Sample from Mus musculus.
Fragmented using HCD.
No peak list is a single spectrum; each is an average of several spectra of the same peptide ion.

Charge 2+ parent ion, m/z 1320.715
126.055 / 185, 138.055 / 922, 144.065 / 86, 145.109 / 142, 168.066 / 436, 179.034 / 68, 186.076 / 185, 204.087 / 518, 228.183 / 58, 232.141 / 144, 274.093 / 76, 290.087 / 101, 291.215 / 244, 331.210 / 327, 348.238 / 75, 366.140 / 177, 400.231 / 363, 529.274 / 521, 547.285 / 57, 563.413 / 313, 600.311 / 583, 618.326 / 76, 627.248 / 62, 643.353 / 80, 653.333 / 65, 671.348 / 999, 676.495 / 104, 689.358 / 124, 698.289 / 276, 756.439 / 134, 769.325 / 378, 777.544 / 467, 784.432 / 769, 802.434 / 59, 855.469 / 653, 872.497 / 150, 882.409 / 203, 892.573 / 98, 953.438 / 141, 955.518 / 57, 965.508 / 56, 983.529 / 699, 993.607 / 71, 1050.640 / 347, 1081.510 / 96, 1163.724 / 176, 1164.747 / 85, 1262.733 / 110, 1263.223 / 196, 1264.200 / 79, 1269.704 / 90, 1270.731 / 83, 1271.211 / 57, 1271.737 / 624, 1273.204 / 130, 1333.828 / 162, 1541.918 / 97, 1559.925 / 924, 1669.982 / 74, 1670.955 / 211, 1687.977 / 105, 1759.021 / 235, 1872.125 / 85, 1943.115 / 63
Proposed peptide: [iTRAQ4plex]-SVS[Phospho]EAALAQPEGLLGTDTLK[iTRAQ4plex]K[iTRAQ4plex]
Est. probability: 0.99
Modified residues: an iTRAQ 4-plex tag on the N-terminus, phosphorylation on S3, an iTRAQ 4-plex tag on K20 and an iTRAQ 4-plex tag on K21 | Monoisotopic mass: 2639.4148 Da | Taxon: Mus musculus | Stretches of unproven order: S3-E4, P10-E11, G12-L13
Peak identities:
ion	m/z
tag ion	145.109
b1	232.141
y1	291.215
b2	331.210
b3-98	400.231
b4-98	529.274
y2	563.413
b5-98	600.311
b4	627.248
b6-98	671.348
y3	676.495
b5	698.289
b6	769.325
y4	777.544
b7-98	784.432
b8-98	855.469
b7	882.409
y5	892.573
b8	953.438
b9-98	983.529
y6	993.607
y7	1050.640
b9	1081.510
y8	1163.724
y8 isotope	1164.747
prec-98^2+	1271.737
y10	1333.828
y12-18	1541.918
y12	1559.925
y13-18	1669.982
y13-17	1670.955
y13	1687.977
y14	1759.021